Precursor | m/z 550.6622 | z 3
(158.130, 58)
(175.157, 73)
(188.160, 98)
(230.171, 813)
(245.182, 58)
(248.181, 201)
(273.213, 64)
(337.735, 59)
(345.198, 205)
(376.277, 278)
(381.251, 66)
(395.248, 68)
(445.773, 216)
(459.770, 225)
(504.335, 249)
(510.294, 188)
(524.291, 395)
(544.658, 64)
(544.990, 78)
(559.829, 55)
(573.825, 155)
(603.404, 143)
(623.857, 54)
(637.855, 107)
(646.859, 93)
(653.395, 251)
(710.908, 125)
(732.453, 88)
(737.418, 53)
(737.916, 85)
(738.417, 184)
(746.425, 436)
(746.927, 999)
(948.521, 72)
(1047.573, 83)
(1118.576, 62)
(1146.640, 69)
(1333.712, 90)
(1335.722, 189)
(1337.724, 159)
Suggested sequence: (tmt)-DK(tmt)SEEVQK(tmt)
Posterior probability: 99%
Competing matches: nothing close
Mods: a TMT 6/10/11-plex tag on the N-terminus, a TMT 6/10/11-plex tag on K2 and a TMT 6/10/11-plex tag on K8
Formula: C63[13C]12H127N14[15N]3O23
Explained intensity: 48%
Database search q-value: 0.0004
Order taken from the database: none
Identified fragments: 376.28 -> y1, 504.34 -> y2, 603.40 -> y3, 732.45 -> y4, 948.52 -> y6, 653.40 -> y7++, 345.20 -> b1, 395.25 -> b3++, 459.77 -> b4++, 1047.57 -> b5, 524.29 -> b5++, 1146.64 -> b6, 573.83 -> b6++, 637.86 -> b7++, 544.66 -> precursor-H2O+++, 544.99 -> precursor-NH3+++, 230.17 -> cleaved tag

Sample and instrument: The proteins underwent trypsin digestion. Recorded on Q Exactive HF.